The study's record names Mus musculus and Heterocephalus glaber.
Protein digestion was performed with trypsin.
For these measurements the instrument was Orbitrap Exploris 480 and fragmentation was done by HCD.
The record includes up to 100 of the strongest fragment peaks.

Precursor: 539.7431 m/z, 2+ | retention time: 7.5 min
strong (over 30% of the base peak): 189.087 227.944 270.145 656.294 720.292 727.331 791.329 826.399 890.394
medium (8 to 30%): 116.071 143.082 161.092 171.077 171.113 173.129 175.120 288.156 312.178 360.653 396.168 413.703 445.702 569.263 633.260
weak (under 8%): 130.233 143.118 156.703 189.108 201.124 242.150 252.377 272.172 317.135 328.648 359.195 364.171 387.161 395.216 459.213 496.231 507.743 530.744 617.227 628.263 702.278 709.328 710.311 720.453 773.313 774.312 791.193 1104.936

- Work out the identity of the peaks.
  y1 +R 175.12; y2 +H 312.18; y3 +M[Oxidation] 459.21; y4 +C[Propionamide] 633.26; y4++ 317.14; y5 +S 720.29; y5++ 360.65; y6 +A 791.33; y6++ 396.17; y7 +V 890.39; y7++ 445.70; y8++ +T 496.23; b2 +ST 189.09; b3 +V 288.16; b4 +A 359.20; y3-CH4SO 395.22; y4-CH4SO 569.26; y5-CH4SO 656.29; y5-H2O 702.28; y5-CH4SO++ 328.65; y6-CH4SO 727.33; y6-H2O 773.31; y6-NH3 774.31; y6-CH4SO++ 364.17; y6-H2O++ 387.16; y7-CH4SO 826.40; y7-CH4SO++ 413.70; b2-H2O 171.08; b3-H2O 270.15; a2 161.09; prec-CH4SO++ 507.74; prec-H2O++ 530.74; internal-VA-CO 143.12; internal-VA 171.11; internal-TV-CO 173.13; internal-TV 201.12

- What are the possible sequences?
    STVASC[Propionamide]M[Oxidation]HR, 90%

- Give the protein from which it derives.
  Calcium/calmodulin-dependent protein kinase type II subunit alpha (Camk2a, P11798, Mus musculus), residues 275 to 283 (other genes whose proteins hold it: 2).

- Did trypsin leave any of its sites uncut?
  None present.